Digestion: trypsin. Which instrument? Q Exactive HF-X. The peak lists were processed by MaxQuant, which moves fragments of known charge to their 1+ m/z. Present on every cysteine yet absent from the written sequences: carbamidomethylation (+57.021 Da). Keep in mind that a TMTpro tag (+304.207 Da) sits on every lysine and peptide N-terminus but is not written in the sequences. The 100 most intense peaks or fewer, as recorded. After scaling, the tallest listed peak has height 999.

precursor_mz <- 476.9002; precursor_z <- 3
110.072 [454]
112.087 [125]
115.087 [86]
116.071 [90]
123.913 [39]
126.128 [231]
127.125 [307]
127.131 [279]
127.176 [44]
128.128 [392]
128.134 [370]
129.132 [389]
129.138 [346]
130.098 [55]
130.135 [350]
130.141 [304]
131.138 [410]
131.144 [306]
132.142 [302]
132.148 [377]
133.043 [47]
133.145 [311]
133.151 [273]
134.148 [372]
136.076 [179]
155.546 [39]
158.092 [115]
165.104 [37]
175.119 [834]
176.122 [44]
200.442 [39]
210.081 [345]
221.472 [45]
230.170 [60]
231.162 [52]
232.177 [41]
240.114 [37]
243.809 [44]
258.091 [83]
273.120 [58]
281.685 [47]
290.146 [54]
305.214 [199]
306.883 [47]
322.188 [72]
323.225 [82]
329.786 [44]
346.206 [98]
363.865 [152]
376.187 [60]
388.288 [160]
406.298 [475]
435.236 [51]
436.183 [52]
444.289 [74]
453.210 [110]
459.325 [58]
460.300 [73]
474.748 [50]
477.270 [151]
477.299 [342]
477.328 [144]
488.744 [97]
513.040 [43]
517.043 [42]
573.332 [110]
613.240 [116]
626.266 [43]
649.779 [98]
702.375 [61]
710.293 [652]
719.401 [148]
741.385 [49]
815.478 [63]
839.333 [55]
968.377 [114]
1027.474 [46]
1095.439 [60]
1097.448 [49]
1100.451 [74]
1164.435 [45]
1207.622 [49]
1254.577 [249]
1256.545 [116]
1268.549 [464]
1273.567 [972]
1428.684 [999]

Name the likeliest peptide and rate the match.
REEPCYDR, 99%

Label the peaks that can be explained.
Imm-R-NH3 (112.09) | reporter ion (126.13) | reporter ion (127.13) | reporter ion (127.13) | reporter ion (128.13) | reporter ion (128.13) | reporter ion (129.13) | reporter ion (129.14) | reporter ion (130.14) | reporter ion (130.14) | reporter ion (131.14) | reporter ion (131.14) | reporter ion (132.14) | reporter ion (132.15) | Imm-C(cam) (133.04) | reporter ion (133.15) | reporter ion (133.15) | reporter ion (134.15) | Imm-Y (136.08) | y1-NH3 (158.09) | y1 (175.12) | y1 M+1 (176.12) | b1^2+ (231.16) | y2-NH3 (273.12) | y2 (290.15) | tag ion (305.21) | y3-NH3 (436.18) | y3 (453.21) | b5^2+ (488.74) | b2-NH3 (573.33) | y4 (613.24) | b3-NH3 (702.38) | y5 (710.29) | b3 (719.40) | y6 (839.33) | y7 (968.38) | b7 (1254.58) | p (1428.68)